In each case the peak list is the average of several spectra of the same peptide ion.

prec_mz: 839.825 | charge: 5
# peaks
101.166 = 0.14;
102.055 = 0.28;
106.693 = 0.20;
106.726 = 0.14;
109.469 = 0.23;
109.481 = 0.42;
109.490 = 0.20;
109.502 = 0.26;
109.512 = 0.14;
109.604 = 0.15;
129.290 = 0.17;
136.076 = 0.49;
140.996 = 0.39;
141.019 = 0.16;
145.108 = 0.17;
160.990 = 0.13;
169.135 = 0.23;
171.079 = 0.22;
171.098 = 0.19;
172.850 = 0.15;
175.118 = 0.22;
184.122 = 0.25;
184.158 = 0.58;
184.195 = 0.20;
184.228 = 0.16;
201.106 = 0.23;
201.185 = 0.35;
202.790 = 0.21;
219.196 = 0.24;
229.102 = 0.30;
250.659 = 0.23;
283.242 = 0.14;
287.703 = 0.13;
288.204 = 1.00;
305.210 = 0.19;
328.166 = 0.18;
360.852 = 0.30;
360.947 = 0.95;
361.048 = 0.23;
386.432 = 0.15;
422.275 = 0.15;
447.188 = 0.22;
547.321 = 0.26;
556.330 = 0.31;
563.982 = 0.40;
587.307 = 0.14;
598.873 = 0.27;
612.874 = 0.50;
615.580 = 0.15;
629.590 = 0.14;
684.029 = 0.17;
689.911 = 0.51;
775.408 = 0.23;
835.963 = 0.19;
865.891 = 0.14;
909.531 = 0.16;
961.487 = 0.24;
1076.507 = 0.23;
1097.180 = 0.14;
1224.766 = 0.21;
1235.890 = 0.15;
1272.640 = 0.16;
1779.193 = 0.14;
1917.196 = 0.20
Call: [iTRAQ8plex]-K[iTRAQ8plex]AESSLPGYEEATPMVFC[Carbamidomethyl]GLFPVDADQFPDLR - fairly confident, 90%
PTMs: an iTRAQ 8-plex tag on the N-terminus, an iTRAQ 8-plex tag on K1 and carbamidomethylation on C18; Chemical formula: C175[13C]14H288N44[15N]2O57S2; Monoisotopic mass: 4194.0903 Da; Cleavages seen: 10 of 31; Species: Arabidopsis thaliana
Ion assignments:
102.055 E immonium
136.076 Y immonium
175.118 y1
288.204 y2
305.210 tag ion
328.166 internal PMV
447.188 internal PGYE
547.321 b5-H2O²⁺
556.330 b5²⁺
612.874 b6²⁺
689.911 b8²⁺
775.408 y6
835.963 b10²⁺
961.487 y8
1076.507 y9
1224.766 b6
1272.640 y11

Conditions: The sample was sourced from Arabidopsis thaliana. The spectra were recorded with HCD fragmentation.